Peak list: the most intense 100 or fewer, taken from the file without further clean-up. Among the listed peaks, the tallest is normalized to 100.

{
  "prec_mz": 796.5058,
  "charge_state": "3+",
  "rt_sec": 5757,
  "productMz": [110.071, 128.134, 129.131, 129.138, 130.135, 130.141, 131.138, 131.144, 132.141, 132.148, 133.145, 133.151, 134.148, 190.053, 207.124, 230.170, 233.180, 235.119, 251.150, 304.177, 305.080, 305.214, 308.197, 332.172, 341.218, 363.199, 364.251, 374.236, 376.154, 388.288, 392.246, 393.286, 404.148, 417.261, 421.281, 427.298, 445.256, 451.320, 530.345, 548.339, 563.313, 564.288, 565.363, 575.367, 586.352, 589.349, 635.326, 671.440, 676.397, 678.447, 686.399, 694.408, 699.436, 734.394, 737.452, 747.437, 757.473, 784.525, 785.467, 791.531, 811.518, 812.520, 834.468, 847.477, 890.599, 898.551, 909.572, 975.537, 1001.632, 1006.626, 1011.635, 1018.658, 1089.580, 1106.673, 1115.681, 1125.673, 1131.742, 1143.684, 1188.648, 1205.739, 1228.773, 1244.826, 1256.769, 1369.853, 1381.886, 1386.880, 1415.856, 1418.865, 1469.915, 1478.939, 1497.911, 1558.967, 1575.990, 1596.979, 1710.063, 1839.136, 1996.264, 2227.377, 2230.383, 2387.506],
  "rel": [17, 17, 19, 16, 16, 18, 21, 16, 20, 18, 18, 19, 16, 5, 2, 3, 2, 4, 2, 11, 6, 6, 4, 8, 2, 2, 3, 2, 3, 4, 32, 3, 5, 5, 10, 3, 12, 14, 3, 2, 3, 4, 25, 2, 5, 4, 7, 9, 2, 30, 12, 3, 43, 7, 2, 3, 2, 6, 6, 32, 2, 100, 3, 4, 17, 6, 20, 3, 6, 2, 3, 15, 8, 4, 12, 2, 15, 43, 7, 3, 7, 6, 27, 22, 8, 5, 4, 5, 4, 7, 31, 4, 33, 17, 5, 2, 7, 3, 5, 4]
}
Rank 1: (+304.21)-SPPILPPHLLQVILNK(+304.21) (confident)
Modified residues: a TMTpro tag on the N-terminus and a TMTpro tag on K16
Elemental formula: C101[13C]14H193N23[15N]4O26
Calculated mass: 2386.4961 Da
Intensity explained: 83%
Bonds covered: 14 of 15
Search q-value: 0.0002
Species: Rattus norvegicus
Measured neutral mass: 2386.496 Da
Fragment annotation: y(1) = 451.320, y(2) = 565.363, y(3) = 678.447, y(4) = 791.531, y(5) = 890.599, y(6) = 1018.658, y(7) = 1131.742, y(8) = 1244.826, y(9) = 1381.886, y(10) = 1478.939, y(11) = 1575.990, y(15) = 1996.264, b(1) = 392.246, b(3) = 586.352, b(4) = 699.436, b(5) = 812.520, b(6) = 909.572, b(7) = 1006.626, b(8) = 1143.684, b(9) = 1256.769, b(10) = 1369.853, b(11) = 1497.911, b(12) = 1596.979, b(13) = 1710.063, y(2)-NH3 = 548.339, y(6)-NH3 = 1001.632, y(11)-NH3 = 1558.967, b(8)-H2O = 1125.673, a(1) = 364.251, a(4) = 671.440, a(5) = 784.525, a(9) = 1228.773, a(11) = 1469.915, parent = 2387.506, internal-PH-CO = 207.124, internal-PH = 235.119, internal-HL = 251.150, internal-PPI = 308.197, internal-PPH = 332.172, internal-LQV = 341.218, internal-PPIL = 421.281, internal-LPPH = 445.256, internal-PHLLQ = 589.349, internal-PPHLLQ = 686.399, H immonium = 110.071, whole tag = 305.214, reporter ion = 128.134, reporter ion = 129.131, reporter ion = 129.138, reporter ion = 130.135, reporter ion = 130.141, reporter ion = 131.138, reporter ion = 131.144, reporter ion = 132.141, reporter ion = 132.148, reporter ion = 133.145, reporter ion = 133.151, reporter ion = 134.148

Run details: Sample from Rattus norvegicus. Proteins were cut into peptides with trypsin. Spectra were acquired on Q Exactive HF.